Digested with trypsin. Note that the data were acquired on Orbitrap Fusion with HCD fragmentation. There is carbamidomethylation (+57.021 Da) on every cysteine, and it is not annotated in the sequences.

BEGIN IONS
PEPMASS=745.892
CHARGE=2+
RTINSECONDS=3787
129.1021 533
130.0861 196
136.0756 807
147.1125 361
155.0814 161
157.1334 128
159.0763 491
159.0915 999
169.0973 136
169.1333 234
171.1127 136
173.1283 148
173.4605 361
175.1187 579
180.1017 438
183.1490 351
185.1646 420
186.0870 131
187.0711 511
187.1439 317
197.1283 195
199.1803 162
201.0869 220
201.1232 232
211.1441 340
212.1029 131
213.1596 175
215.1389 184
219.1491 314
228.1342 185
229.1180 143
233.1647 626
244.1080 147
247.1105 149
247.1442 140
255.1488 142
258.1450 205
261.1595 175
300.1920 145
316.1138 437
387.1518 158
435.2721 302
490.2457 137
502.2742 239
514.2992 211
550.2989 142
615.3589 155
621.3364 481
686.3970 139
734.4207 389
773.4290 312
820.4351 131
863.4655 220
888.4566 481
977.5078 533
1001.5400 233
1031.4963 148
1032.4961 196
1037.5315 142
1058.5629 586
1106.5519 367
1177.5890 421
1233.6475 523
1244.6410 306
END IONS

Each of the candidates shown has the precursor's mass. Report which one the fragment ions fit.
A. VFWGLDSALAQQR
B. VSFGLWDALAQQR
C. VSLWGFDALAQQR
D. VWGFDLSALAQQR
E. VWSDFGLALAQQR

A

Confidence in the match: 99%
Explained peaks: 159.0915: imm(W), 175.1187: y1, 219.1491: a2, 247.1442: b2, 490.2457: b4, 502.2742: y4, 615.3589: y5, 686.3970: y6, 773.4290: y7, 888.4566: y8, 1001.5400: y9, 1058.5629: y10, 1244.6410: y11